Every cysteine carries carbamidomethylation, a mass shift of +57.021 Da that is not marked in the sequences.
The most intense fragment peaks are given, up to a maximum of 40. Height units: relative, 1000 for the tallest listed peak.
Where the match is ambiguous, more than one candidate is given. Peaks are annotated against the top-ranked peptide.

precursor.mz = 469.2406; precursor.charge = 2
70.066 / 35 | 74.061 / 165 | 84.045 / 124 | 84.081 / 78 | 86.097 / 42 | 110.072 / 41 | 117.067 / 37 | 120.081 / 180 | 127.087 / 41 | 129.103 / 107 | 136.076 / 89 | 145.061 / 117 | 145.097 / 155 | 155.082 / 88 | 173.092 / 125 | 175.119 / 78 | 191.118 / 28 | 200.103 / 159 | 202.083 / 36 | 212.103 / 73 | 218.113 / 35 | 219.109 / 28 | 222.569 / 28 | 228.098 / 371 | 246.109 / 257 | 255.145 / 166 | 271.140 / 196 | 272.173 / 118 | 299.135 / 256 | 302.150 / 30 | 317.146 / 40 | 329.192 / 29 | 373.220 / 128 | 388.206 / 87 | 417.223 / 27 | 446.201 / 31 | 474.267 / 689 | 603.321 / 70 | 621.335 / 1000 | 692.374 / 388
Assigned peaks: 175.119: y1 +R; 272.173: y2 +P; 373.220: y3 +T; 474.267: y4 +T; 621.335: y5 +F; 692.374: y6 +A; 145.061: b2 +SG; 246.109: b3 +T; 317.146: b4 +A; 255.145: y2-NH3; 603.321: y5-H2O; 388.206: y7-H2O^2+; 228.098: b3-H2O; 299.135: b4-H2O; 446.201: b5-H2O; 117.067: a2; 218.113: a3; 145.097: internal-TA-CO; 155.082: internal-TA-H2O; 173.092: internal-TA; 70.066: immonium P; 74.061: immonium T; 120.081: immonium F
Proposed sequence: SGTAFTTPR (secure, 99%)
Modifications: none
Theoretical neutral mass: 936.4665 Da
Share of listed intensity explained: 80%
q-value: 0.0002
Peptide ends: one end was not made by the enzyme

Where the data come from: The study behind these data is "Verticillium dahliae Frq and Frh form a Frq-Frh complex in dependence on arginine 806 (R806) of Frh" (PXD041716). Organism of origin: Verticillium dahliae JR2. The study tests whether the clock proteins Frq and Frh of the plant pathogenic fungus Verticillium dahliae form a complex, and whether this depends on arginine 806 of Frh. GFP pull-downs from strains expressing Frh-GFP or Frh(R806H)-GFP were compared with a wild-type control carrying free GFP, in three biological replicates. Sample details: strain: JR2; material: mycelium; medium: simulated xylem medium; time: 2 days; extract: GFP pull-down eluate. The peptides result from digestion with trypsin. Recorded on Q Exactive HF. Processing: isotope clusters collapsed and converted to charge 1; other peaks left as measured.